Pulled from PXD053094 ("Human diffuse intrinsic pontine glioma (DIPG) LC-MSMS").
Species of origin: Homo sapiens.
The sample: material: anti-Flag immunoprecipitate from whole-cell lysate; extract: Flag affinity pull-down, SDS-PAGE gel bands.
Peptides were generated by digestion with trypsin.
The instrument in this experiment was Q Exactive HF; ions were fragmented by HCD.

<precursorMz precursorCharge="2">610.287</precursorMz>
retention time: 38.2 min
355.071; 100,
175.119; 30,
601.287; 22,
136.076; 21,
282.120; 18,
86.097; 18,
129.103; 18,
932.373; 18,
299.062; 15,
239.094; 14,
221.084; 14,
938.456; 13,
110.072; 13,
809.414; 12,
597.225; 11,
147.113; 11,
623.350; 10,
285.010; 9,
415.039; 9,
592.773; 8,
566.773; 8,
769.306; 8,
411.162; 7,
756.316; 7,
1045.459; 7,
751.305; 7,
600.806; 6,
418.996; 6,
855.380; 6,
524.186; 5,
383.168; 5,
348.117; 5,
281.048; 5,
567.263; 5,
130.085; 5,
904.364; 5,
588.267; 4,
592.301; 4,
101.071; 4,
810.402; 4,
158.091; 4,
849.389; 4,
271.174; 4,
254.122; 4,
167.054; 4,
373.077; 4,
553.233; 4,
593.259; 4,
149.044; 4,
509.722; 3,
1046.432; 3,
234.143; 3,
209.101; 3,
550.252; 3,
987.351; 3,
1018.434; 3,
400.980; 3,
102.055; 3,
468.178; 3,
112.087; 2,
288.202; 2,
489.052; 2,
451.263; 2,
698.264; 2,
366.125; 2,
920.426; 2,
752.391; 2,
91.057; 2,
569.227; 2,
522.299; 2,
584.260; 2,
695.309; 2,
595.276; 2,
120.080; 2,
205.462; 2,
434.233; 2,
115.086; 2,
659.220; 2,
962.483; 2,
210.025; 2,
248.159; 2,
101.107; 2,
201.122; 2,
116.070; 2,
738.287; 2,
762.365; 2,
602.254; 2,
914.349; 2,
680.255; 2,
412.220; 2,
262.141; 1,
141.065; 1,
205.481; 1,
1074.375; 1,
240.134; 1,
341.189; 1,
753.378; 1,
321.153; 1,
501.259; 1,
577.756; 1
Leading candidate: SH(cam)EGETAYIR (confidence 70%); alternatively (cam)-SHEGETAYIR (confidence 5%)
Same sequence; the site is what is uncertain.
Peak assignments (best match): 175.119 -> y_1, 601.287 -> parent-H2O 2+, 136.076 -> imm. Y, 282.120 -> b_2, 86.097 -> imm. L/I, 932.373 -> b_8, 938.456 -> y_8, 110.072 -> imm. H, 809.414 -> y_7, 597.225 -> b_5, 623.350 -> y_5, 566.773 -> y_9 2+, 769.306 -> b_7, 411.162 -> b_3, 1045.459 -> b_9, 751.305 -> b_7-H2O, 383.168 -> a_3, 158.091 -> y_1-NH3, 271.174 -> y_2-NH3, 254.122 -> a_2, 102.055 -> imm. E, 468.178 -> b_4, 112.087 -> imm. R-NH3, 288.202 -> y_2, 451.263 -> y_3, 698.264 -> b_6, 752.391 -> y_6, 569.227 -> a_5, 522.299 -> y_4, 434.233 -> y_3-NH3, 914.349 -> b_8-H2O, 680.255 -> b_6-H2O